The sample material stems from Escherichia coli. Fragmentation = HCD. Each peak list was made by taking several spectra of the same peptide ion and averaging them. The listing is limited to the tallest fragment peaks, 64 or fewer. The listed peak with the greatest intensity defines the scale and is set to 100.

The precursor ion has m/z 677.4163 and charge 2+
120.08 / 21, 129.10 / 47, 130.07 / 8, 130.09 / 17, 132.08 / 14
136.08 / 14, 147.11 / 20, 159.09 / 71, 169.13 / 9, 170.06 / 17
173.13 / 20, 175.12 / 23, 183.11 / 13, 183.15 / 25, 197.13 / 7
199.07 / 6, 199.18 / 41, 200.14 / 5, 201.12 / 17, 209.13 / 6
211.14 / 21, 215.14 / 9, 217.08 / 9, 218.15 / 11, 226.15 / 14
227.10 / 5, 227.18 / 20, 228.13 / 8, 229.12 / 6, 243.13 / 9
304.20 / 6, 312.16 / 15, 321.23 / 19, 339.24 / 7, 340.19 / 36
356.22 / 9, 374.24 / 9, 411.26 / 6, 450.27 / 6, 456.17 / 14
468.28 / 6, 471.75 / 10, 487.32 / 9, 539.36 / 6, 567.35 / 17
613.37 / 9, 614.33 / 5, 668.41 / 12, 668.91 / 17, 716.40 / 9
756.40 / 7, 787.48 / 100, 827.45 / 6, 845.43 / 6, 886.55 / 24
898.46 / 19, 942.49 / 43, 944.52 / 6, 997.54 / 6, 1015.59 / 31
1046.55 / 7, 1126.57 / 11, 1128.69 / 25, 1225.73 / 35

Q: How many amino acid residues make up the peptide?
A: 12 residues.

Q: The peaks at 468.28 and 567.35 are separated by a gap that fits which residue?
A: Here the gap is 99.07, a match for valine (V) with its residue mass of 99.07.

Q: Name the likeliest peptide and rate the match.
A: KPLEVPAFLAIR
Confidence: 99%

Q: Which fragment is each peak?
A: 787.48 y7; 340.19 internal PLE; 1225.73 y11; 1015.59 y9; 886.55 y8; 175.12 y1; 120.08 F immonium; 321.23 b3-H2O; 567.35 b5; 668.91 precursor-NH3 2+; 226.15 b2; 668.41 precursor-H2O 2+; 613.37 y11 2+; 339.24 b3; 539.36 a5; 468.28 b4; 209.13 b2-NH3; 450.27 b4-H2O

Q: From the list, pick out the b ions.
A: b2, b3, b4 and b5.

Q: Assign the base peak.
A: At m/z 787.48: y7, corresponding to the last 7 residues (PAFLAIR), charge 1+.

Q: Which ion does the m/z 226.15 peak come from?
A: That peak, m/z 226.15, is b2: the first 2 residues (KP), charge 1+.

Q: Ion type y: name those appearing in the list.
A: y1, y7, y8, y9 and y11.